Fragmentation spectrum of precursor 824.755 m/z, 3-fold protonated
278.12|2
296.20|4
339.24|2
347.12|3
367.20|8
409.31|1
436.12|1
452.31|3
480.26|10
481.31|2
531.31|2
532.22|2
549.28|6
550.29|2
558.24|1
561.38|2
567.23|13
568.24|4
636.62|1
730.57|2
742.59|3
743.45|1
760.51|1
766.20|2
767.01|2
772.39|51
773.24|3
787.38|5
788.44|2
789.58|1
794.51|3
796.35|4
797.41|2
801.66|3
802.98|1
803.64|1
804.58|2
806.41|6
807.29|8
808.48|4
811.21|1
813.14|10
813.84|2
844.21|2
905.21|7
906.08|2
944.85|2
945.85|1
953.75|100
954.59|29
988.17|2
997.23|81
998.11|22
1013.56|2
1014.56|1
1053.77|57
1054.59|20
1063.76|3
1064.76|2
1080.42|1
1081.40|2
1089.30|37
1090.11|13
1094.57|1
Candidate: ASHALSPPVEVSRQPEPEVDTAR [0.99]
Matched intensity: 71% | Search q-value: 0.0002 | Precursor neutral mass: 2471.243 Da | Order not fixed by the main ion series: A1-S2, P8-V9, V11-Q14, P15-E16, P17-D20, T21-R23
Fragment matches: 296.20 [b3], 347.12 [y3], 367.20 [b4], 480.26 [b5], 481.31 [b5 iso1], 549.28 [b6-18], 550.29 [b6-18 iso1], 567.23 [b6], 568.24 [b6 iso1], 730.57 [b14(2+)], 742.59 [y13(2+)], 772.39 [y21(3+)], 787.38 [y7], 788.44 [y7 iso1], 807.29 [y14(2+)], 905.21 [y16(2+)], 953.75 [y17(2+)], 988.17 [y18-18(2+)], 997.23 [y18(2+)], 1053.77 [y19(2+)], 1063.76 [b20(2+)], 1089.30 [y20(2+)]

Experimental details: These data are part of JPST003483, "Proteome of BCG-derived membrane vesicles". Sample species: Mycobacterium tuberculosis variant bovis BCG. The sample: strain: BCG; material: membrane vesicles; extract: SDS-PAGE in-gel tryptic digest. Proteolysis was carried out with trypsin. The data come from LTQ Orbitrap Velos Pro. MS2 resolution: low (0.5 m/z tolerance).